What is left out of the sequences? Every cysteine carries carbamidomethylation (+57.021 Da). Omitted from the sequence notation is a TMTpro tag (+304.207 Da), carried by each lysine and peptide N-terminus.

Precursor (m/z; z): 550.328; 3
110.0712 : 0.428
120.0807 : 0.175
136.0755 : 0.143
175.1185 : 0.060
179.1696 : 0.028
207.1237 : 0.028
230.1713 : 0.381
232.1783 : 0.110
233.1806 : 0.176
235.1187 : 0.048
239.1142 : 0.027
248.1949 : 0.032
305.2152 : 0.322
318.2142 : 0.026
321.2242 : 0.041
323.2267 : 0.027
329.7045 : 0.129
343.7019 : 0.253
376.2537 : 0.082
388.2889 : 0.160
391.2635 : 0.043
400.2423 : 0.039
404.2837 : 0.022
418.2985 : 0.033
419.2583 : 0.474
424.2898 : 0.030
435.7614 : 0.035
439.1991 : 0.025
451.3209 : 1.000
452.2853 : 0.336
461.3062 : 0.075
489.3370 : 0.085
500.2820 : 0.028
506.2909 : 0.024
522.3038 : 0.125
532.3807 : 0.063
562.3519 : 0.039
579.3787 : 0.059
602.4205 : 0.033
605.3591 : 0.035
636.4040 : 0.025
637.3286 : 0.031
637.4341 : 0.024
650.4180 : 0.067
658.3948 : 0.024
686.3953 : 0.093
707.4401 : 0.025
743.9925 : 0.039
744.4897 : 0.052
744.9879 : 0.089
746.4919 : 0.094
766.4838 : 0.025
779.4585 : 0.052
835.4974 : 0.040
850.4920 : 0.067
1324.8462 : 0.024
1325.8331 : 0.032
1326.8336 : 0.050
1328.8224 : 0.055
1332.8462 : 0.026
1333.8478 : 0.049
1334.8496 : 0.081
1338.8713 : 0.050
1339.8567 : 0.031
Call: FPHLAEAQK
ID confidence: confident, 99%
Other contenders: none close
Modifications: only the fixed ones | Chemical formula: C64[13C]14H123N15[15N]4O19 | Backbone bonds with an ion: 7 of 8 | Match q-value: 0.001 | Precursor neutral mass: 1647.962 Da | Order not fixed by the main ion series: P2-H3
Explained peaks:
110.0712 : 0.428 <Imm-H>
120.0807 : 0.175 <Imm-F>
136.0755 : 0.143 <n/a>
175.1185 : 0.060 <n/a>
179.1696 : 0.028 <n/a>
207.1237 : 0.028 <int. PH-CO>
230.1713 : 0.381 <n/a>
232.1783 : 0.110 <n/a>
233.1806 : 0.176 <n/a>
235.1187 : 0.048 <int. PH>
239.1142 : 0.027 <n/a>
248.1949 : 0.032 <n/a>
305.2152 : 0.322 <intact tag>
318.2142 : 0.026 <n/a>
321.2242 : 0.041 <n/a>
323.2267 : 0.027 <n/a>
329.7045 : 0.129 <n/a>
343.7019 : 0.253 <b3 2+>
376.2537 : 0.082 <n/a>
388.2889 : 0.160 <n/a>
391.2635 : 0.043 <n/a>
400.2423 : 0.039 <b4 2+>
404.2837 : 0.022 <n/a>
418.2985 : 0.033 <n/a>
419.2583 : 0.474 <n/a>
424.2898 : 0.030 <a1>
435.7614 : 0.035 <b5 2+>
439.1991 : 0.025 <n/a>
451.3209 : 1.000 <y1>
452.2853 : 0.336 <b1>
461.3062 : 0.075 <n/a>
489.3370 : 0.085 <n/a>
500.2820 : 0.028 <b6 2+>
506.2909 : 0.024 <n/a>
522.3038 : 0.125 <n/a>
532.3807 : 0.063 <n/a>
562.3519 : 0.039 <y2-NH3>
579.3787 : 0.059 <y2>
602.4205 : 0.033 <n/a>
605.3591 : 0.035 <n/a>
636.4040 : 0.025 <n/a>
637.3286 : 0.031 <n/a>
637.4341 : 0.024 <n/a>
650.4180 : 0.067 <y3>
658.3948 : 0.024 <a3>
686.3953 : 0.093 <b3>
707.4401 : 0.025 <n/a>
743.9925 : 0.039 <n/a>
744.4897 : 0.052 <n/a>
744.9879 : 0.089 <n/a>
746.4919 : 0.094 <n/a>
766.4838 : 0.025 <n/a>
779.4585 : 0.052 <y4>
835.4974 : 0.040 <n/a>
850.4920 : 0.067 <y5>
1324.8462 : 0.024 <n/a>
1325.8331 : 0.032 <n/a>
1326.8336 : 0.050 <n/a>
1328.8224 : 0.055 <n/a>
1332.8462 : 0.026 <n/a>
1333.8478 : 0.049 <n/a>
1334.8496 : 0.081 <n/a>
1338.8713 : 0.050 <n/a>
1339.8567 : 0.031 <n/a>

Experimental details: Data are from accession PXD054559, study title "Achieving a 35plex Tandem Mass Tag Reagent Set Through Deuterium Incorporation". The sample is from Homo sapiens. The sample: material: cells. Digestion: trypsin. Fragment ions were generated by HCD.